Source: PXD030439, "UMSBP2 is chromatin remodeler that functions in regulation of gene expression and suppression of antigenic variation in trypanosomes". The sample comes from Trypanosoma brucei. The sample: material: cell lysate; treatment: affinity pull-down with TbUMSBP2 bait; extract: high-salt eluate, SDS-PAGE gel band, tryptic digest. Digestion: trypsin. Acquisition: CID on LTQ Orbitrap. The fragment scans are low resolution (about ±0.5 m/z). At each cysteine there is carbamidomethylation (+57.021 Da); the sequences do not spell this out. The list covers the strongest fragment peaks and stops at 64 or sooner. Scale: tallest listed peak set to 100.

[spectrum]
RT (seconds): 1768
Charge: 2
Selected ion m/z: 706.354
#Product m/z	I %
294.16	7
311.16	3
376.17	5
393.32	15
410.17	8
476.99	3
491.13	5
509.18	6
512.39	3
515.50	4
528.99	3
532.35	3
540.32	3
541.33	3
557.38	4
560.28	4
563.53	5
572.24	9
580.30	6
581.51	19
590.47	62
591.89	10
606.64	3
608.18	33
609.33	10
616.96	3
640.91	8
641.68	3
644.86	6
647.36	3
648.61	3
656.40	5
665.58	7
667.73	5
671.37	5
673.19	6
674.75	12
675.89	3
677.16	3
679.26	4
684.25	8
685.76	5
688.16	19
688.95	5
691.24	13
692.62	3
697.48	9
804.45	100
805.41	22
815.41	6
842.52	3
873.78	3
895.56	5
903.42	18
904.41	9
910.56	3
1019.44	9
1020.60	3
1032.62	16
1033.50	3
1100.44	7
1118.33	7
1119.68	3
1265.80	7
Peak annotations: 294.16: y2, 376.17: y3-NH3, 393.32: y3, 491.13: b4-H2O, 509.18: b4, 580.30: a5, 581.51: y10-H2O^2, 590.47: y10^2, 608.18: b5, 609.33: b5 iso1, 640.91: y11^2, 691.24: b6-H2O, 697.48: p-H2O^2, 804.45: y7, 805.41: y7 iso1, 903.42: y8, 904.41: y8 iso1, 1019.44: b9, 1020.60: b9 iso1, 1032.62: y9, 1033.50: y9 iso1, 1100.44: b10-H2O
Best hit: MTM(ox)EVTPNVVFK
Estimated confidence: 95%
Other possibilities: nothing close
Modified residues: oxidation on M3
Formula: C62H102N14O19S2
Explained intensity: 64%
Bonds covered: 7 of 11
Protein: Aconitate hydratase (Tb10.61.2880, Q388J9)
Position in protein: 655-666
Taxon: Trypanosoma brucei
Neutral mass: 1410.693 Da
Order not fixed by the main ion series: T6-V9, F11-K12